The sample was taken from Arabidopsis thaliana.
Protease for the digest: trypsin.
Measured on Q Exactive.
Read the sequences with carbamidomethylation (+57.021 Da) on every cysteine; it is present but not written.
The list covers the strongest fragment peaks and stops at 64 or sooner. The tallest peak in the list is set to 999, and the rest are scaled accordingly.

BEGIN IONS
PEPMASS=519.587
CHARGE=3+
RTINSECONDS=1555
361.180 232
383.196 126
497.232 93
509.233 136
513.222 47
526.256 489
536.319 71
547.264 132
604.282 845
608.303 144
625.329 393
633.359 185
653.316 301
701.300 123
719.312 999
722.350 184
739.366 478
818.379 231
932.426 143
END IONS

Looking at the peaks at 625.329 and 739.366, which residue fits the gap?
They sit 114.037 apart, and that matches asparagine (N) (residue mass 114.043).

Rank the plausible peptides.
  KNPDAVNVDGWADR (very strong)

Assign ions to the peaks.
y6 719.312; y5 604.282; b5 526.256; b7 739.366; b6 625.329; y3 361.180; y7 818.379; b7-NH3 722.350; b6-NH3 608.303; y8 932.426; b5-NH3 509.233; y4 547.264; y6-H2O 701.300; b10-NH3++ 497.232

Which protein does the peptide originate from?
AP-2 complex subunit alpha-1 (ALPHA-ADR, Q8LPL6), residues 172 to 185 (not unique: other genes encoding it, 8).

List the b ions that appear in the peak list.
b5, b6 and b7.